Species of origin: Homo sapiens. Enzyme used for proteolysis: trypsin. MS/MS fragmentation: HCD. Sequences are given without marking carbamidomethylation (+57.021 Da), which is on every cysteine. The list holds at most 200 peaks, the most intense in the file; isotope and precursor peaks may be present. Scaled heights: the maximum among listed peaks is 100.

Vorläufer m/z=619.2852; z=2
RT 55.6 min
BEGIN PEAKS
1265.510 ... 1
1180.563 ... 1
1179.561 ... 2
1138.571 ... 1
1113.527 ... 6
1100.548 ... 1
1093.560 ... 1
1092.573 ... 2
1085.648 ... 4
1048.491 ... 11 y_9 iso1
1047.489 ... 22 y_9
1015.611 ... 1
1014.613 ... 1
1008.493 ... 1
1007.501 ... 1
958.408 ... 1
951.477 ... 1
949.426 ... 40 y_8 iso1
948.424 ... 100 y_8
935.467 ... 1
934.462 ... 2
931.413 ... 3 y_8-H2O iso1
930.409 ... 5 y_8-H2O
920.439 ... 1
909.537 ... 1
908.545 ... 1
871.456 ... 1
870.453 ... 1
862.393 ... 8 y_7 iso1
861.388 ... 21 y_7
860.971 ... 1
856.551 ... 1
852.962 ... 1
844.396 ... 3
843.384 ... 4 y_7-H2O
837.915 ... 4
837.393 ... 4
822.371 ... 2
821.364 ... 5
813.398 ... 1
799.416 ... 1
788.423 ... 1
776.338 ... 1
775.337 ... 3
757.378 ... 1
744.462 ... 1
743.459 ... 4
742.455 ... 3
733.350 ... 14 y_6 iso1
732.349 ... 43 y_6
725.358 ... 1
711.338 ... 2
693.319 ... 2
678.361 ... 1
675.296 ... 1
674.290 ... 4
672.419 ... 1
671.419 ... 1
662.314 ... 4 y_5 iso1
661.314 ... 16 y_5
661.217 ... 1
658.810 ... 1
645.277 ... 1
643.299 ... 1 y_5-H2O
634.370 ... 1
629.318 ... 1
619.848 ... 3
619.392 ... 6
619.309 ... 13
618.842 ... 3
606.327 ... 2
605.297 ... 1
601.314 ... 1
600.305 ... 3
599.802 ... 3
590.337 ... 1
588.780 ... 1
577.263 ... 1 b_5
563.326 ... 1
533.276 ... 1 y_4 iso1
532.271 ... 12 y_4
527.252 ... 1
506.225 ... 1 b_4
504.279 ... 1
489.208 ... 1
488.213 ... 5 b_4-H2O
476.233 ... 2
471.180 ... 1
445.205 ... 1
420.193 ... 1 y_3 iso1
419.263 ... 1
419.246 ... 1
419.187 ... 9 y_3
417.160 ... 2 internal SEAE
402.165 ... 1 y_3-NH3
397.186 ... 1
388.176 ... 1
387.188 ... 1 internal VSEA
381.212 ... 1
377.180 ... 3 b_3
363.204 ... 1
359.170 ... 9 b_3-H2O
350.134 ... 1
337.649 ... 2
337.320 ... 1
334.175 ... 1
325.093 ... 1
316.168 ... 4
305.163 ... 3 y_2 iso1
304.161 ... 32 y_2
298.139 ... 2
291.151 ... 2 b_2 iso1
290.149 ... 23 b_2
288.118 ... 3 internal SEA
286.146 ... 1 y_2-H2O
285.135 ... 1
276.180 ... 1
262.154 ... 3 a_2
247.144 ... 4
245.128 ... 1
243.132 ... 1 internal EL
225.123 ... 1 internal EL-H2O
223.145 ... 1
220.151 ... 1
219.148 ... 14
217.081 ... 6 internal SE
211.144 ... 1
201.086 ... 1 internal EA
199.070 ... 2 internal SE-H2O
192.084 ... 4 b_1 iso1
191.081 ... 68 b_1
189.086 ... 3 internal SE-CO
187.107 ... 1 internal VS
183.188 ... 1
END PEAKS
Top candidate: (carb)-FVSEAELDER
Chance of being right: 0.99
Modifications: carbamylation on the N-terminus | Formula: C52H80N14O21 | Precursor error: -5.2 ppm | Explained intensity: 75% | Cleavages seen: 8 of 9 | Source protein: PSME3-interacting protein (PSME3IP1, Q9GZU8) | Residues: 15-24 | Order taken from the database: E9-R10